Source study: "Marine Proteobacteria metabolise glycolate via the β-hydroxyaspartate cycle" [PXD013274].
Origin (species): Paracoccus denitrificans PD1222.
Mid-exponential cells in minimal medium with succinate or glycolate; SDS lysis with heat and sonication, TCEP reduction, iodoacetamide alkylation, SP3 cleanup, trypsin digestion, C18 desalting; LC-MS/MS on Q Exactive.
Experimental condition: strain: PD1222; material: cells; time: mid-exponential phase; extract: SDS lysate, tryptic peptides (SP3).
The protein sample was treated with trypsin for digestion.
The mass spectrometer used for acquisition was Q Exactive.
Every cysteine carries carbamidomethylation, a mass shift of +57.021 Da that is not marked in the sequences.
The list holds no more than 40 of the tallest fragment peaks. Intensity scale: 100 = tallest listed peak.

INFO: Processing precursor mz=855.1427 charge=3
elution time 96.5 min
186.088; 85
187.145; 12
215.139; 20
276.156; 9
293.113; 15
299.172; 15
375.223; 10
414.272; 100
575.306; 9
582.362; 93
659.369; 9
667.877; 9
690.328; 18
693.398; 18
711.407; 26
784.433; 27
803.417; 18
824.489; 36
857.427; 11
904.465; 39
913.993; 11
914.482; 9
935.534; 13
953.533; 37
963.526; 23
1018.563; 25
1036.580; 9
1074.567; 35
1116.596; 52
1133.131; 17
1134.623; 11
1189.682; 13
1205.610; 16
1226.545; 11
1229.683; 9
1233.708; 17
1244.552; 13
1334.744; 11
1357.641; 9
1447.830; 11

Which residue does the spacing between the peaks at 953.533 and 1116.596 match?
The separation is 163.063, consistent with tyrosine (Y) at residue mass 163.063.

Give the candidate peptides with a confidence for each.
  GQITEVRPGPVVTLYELEPAPGLK (99%)

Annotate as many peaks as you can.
{"y4": 414.272, "y6": 582.362, "y7": 711.407, "y8": 824.489, "y9": 953.533, "y10": 1116.596, "y11": 1229.683, "y21^2": 1133.131, "y22^2": 1189.682, "b2": 186.088, "b3": 299.172, "b7": 784.433, "b11": 1134.623, "b12": 1233.708, "b13": 1334.744, "b13^2": 667.877, "b14": 1447.830, "y7-H2O": 693.398, "b13-NH3^2": 659.369, "int(IT-CO)": 187.145, "int(IT)": 215.139, "int(YE)": 293.113}
Probably co-isolated: AGDYITHVNGESLMGLTLDEAVEK [z=3] - y2 276.156, y3 375.223, y5 575.306, y6 690.328, y7 803.417, y8 904.465, y10 1074.567, y11 1205.610, b12 1244.552, b13 1357.641